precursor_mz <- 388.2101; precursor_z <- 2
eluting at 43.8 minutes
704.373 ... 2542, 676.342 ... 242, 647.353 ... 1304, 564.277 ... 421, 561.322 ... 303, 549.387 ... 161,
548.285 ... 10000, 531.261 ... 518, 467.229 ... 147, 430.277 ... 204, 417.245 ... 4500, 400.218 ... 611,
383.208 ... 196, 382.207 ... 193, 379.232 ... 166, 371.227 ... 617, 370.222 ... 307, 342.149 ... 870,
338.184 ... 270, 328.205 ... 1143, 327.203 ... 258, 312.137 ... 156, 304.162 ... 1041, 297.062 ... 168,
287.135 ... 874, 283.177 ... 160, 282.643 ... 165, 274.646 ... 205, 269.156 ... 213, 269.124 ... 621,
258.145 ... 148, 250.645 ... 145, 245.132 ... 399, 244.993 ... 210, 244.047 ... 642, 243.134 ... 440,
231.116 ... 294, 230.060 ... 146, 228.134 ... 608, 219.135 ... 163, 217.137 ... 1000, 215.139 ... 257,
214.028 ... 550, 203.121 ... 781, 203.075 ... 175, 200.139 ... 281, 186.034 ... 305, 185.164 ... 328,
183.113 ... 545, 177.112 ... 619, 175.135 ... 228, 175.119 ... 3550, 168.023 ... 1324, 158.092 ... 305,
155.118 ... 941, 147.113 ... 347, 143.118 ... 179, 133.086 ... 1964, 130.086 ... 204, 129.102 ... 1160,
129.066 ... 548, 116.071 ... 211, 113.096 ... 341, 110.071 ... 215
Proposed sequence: AGVMLER [almost certain, 99%]
Formula: C32H58N10O10S | Monoisotopic mass: 774.4058 Da | Error: -0.2 ppm | Matched intensity: 62% | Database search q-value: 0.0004 | Observed mass: 774.406 Da
Fragment annotation:
704.373 ... 2542 [y6], 676.342 ... 242 [unknown], 647.353 ... 1304 [y5], 564.277 ... 421 [unknown], 561.322 ... 303 [unknown], 549.387 ... 161 [unknown],
548.285 ... 10000 [y4], 531.261 ... 518 [y4-NH3], 467.229 ... 147 [unknown], 430.277 ... 204 [unknown], 417.245 ... 4500 [y3], 400.218 ... 611 [y3-NH3],
383.208 ... 196 [unknown], 382.207 ... 193 [unknown], 379.232 ... 166 [unknown], 371.227 ... 617 [unknown], 370.222 ... 307 [unknown], 342.149 ... 870 [unknown],
338.184 ... 270 [unknown], 328.205 ... 1143 [unknown], 327.203 ... 258 [unknown], 312.137 ... 156 [unknown], 304.162 ... 1041 [y2], 297.062 ... 168 [unknown],
287.135 ... 874 [y2-NH3], 283.177 ... 160 [unknown], 282.643 ... 165 [unknown], 274.646 ... 205 [y4++], 269.156 ... 213 [unknown], 269.124 ... 621 [unknown],
258.145 ... 148 [unknown], 250.645 ... 145 [unknown], 245.132 ... 399 [ML internal], 244.993 ... 210 [unknown], 244.047 ... 642 [unknown], 243.134 ... 440 [LE internal],
231.116 ... 294 [VM internal], 230.060 ... 146 [unknown], 228.134 ... 608 [b3], 219.135 ... 163 [unknown], 217.137 ... 1000 [ML-CO internal], 215.139 ... 257 [LE-CO internal],
214.028 ... 550 [unknown], 203.121 ... 781 [VM-CO internal], 203.075 ... 175 [unknown], 200.139 ... 281 [a3], 186.034 ... 305 [unknown], 185.164 ... 328 [unknown],
183.113 ... 545 [unknown], 177.112 ... 619 [unknown], 175.135 ... 228 [unknown], 175.119 ... 3550 [y1], 168.023 ... 1324 [unknown], 158.092 ... 305 [y1-NH3],
155.118 ... 941 [unknown], 147.113 ... 347 [unknown], 143.118 ... 179 [unknown], 133.086 ... 1964 [unknown], 130.086 ... 204 [unknown], 129.102 ... 1160 [unknown],
129.066 ... 548 [b2], 116.071 ... 211 [unknown], 113.096 ... 341 [unknown], 110.071 ... 215 [unknown]

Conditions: The sample originates from Arabidopsis thaliana. Sample details: material: leaf; extract: anti-GFP immunoprecipitate, on-bead tryptic digest. The sample was digested using trypsin. Run on LTQ Orbitrap.